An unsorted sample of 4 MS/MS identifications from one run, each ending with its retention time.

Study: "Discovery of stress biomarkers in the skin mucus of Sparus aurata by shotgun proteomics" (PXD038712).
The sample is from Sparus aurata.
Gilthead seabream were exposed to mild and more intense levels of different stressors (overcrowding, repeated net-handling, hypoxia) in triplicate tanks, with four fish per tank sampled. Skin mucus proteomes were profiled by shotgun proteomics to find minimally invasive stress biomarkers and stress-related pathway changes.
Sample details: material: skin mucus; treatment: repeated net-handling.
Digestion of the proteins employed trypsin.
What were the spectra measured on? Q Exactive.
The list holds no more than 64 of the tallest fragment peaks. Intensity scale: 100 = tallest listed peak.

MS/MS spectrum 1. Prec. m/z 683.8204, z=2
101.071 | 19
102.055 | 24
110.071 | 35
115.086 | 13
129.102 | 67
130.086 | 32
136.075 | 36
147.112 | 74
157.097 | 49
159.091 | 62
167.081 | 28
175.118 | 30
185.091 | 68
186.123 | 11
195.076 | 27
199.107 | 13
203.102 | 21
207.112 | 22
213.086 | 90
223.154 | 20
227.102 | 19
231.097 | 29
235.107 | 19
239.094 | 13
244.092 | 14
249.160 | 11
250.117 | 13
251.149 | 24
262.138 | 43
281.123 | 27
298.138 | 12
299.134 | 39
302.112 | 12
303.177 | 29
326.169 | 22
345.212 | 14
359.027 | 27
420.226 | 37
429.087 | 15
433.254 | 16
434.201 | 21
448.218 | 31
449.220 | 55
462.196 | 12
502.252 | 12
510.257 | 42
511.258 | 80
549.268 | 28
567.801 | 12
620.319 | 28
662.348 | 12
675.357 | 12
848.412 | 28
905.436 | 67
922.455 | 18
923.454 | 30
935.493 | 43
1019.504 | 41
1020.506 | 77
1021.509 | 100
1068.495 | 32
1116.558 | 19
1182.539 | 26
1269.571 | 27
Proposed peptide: PSNYGGEIEC(cam)IK
Chance of being right: 99%
What each peak is: y1 147.112 | b2 185.091 | y8 905.436 | y1-H2O 129.102 | a2 157.097 | b3 299.134 | y3 420.226 | imm(Y) 136.075 | y9 1068.495 | y1-NH3 130.086 | y4 549.268 | y7 848.412 | b2-H2O 167.081 | y11 1269.571 | b3-H2O 281.123 | y10 1182.539 | imm(E) 102.055 | a4 434.201 | GGE internal 244.092 | b4 462.196 | y5 662.348
Recorded at 54.5 min

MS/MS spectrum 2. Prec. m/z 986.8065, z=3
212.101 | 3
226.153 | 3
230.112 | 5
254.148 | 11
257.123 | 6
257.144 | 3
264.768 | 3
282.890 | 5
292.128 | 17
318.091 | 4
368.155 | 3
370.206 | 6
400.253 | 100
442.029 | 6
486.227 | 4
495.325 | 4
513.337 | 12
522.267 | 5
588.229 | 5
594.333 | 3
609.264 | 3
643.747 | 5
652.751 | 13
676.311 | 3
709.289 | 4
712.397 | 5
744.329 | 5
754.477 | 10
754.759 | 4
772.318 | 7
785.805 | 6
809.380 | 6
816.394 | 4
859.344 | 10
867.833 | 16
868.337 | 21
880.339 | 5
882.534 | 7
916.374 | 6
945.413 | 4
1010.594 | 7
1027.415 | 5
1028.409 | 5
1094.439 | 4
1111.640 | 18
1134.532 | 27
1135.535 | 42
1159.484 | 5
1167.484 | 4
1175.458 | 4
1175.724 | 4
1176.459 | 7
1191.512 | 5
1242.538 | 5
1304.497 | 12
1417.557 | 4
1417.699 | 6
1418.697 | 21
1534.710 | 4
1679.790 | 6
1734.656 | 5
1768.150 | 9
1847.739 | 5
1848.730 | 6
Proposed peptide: PSTGEHYSGGSDELSDDITQQQLLPGVK
Chance of being right: 99%
What each peak is: y4 400.253 | b17++ isotope 868.337 | y10 1111.640 | b17++ 867.833 | b13++ 652.751 | b13 1304.497 | y5 513.337 | PGV internal 254.148 | b8 859.344 | y7 754.477 | b7 772.318 | y8 882.534 | y9 1010.594 | b18 isotope 1848.730 | QQL internal 370.206 | QQ internal 257.123 | b9 916.374 | b17 1734.656 | TQ internal 230.112 | b18 1847.739 | b13-H2O++ 643.747 | b12++ 588.229 | a7 744.329 | TQQQ internal 486.227 | b12 1175.458 | SDD internal 318.091 | b21-NH3++ 1094.439 | b14++ 709.289 | TQ-H2O internal 212.101 | b6 609.264
Recorded at 103.6 min

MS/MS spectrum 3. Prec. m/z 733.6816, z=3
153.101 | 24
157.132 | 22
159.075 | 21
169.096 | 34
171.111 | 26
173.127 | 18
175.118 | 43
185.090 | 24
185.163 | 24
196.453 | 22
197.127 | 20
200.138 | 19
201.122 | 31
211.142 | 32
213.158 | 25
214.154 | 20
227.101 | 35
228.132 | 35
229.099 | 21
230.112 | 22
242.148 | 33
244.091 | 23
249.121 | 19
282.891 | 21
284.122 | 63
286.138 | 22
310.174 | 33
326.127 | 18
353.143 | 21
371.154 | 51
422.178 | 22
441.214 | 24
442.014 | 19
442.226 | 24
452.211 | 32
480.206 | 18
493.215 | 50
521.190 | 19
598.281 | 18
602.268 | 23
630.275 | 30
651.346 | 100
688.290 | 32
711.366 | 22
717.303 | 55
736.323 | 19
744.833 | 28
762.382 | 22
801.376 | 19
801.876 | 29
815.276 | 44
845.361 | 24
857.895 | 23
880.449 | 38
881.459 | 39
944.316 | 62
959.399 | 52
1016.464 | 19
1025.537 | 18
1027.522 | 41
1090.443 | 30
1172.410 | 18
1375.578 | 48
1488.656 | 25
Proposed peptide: PADSVQLLGDLMNQSHASC(cam)R
Chance of being right: 99%
What each peak is: b3 284.122 | y6 717.303 | y8 959.399 | b4 371.154 | y4 493.215 | y12 1375.578 | y1 175.118 | b9 881.459 | VQ internal 228.132 | b2 169.096 | QL internal 242.148 | y12++ 688.290 | b5-H2O 452.211 | y5 630.275 | y9 1090.443 | y14++ isotope 801.876 | y13++ 744.833 | LG internal 171.111 | y13 1488.656 | y7 845.361 | y10++ 602.268 | y3 422.178 | LGD internal 286.138 | b7 711.366 | b4-H2O 353.143 | AS internal 159.075 | QL-CO internal 214.154 | y13-NH3++ 736.323 | y14++ 801.376 | VQ-CO internal 200.138 | y8++ 480.206 | b6 598.281
Recorded at 118.4 min

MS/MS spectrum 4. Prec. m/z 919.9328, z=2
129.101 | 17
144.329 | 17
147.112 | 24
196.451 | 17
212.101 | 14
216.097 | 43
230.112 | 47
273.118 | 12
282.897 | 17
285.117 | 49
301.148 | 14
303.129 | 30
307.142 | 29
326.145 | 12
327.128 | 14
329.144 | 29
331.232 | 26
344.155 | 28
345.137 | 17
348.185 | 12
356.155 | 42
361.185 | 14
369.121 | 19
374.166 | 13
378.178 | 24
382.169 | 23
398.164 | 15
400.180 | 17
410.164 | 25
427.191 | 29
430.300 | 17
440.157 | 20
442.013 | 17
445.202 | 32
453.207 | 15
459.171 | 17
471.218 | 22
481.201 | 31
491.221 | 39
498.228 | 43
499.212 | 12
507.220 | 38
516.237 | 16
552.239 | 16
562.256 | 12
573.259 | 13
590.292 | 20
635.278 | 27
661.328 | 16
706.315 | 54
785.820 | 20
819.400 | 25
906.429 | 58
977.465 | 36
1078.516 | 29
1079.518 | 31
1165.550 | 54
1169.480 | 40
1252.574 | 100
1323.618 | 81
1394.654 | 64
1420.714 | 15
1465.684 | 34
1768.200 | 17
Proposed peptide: TNSAAAASSTASLAQEAC(cam)K
Chance of being right: 99%
What each peak is: y12 1252.574 | y13 1323.618 | y14 1394.654 | y8 906.429 | y6 706.315 | y11 1165.550 | b3-H2O 285.117 | SAA internal 230.112 | b6-H2O 498.228 | b2 216.097 | b4-H2O 356.155 | y4 507.220 | y9 977.465 | y15 1465.684 | b5 445.202 | y10 isotope 1079.518 | b3 303.129 | b5-H2O 427.191 | y10 1078.516 | AQE internal 329.144 | y2 307.142 | NSAA internal 344.155 | y5 635.278 | y7 819.400 | y3 378.178 | y1 147.112 | y1-H2O 129.101 | AQEA internal 400.180 | b6 516.237 | SAA-H2O internal 212.101 | SAAA internal 301.148 | b4 374.166 | b6-NH3 499.212 | NSA internal 273.118
Recorded at 46.3 min